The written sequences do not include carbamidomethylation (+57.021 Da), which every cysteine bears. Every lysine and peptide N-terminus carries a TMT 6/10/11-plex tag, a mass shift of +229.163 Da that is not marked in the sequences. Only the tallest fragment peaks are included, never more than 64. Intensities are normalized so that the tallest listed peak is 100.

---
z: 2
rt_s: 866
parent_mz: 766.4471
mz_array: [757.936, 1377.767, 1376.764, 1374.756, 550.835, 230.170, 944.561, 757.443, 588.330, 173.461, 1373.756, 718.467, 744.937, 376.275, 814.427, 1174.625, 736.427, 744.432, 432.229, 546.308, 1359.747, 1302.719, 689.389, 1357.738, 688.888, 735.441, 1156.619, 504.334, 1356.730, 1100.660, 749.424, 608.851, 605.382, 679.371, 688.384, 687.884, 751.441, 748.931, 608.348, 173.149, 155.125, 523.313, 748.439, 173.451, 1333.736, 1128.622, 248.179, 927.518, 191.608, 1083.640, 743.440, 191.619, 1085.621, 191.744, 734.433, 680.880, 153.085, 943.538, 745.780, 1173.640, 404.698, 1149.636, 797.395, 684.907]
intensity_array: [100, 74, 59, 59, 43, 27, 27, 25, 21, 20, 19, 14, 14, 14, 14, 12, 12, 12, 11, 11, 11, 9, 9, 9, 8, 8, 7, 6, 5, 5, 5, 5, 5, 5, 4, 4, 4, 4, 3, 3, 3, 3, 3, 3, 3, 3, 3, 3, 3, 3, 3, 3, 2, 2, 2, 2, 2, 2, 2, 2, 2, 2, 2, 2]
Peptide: SDRPELTGAK (0.99)
PTMs: only the fixed ones
Calculated monoisotopic mass: 1530.8772 Da
Protein: Electron transfer flavoprotein subunit alpha, mitochondrial (ETFA, P13804)
Residues: 207-216
Order not shown by the fragments: P4-E5, G8-A9
Labelled peaks: 230.170 [cleaved tag], 376.275 [y1], 432.229 [b2], 504.334 [y3], 550.835 [y8^2], 588.330 [b3], 605.382 [y4], 608.348 [y9^2], 718.467 [y5], 757.443 [p-H2O^2], 757.936 [p-NH3^2], 797.395 [b5-NH3], 814.427 [b5], 927.518 [b6], 944.561 [y7], 1083.640 [y8-NH3], 1100.660 [y8], 1128.622 [a9], 1156.619 [b9]

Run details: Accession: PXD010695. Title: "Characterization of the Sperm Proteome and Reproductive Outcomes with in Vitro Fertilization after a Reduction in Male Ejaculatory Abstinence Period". Species sampled: Homo sapiens. Experimental condition: material: sperm from semen; clinical group: normal. The peptides result from digestion with trypsin. Instrument and fragmentation method: Orbitrap Fusion, HCD.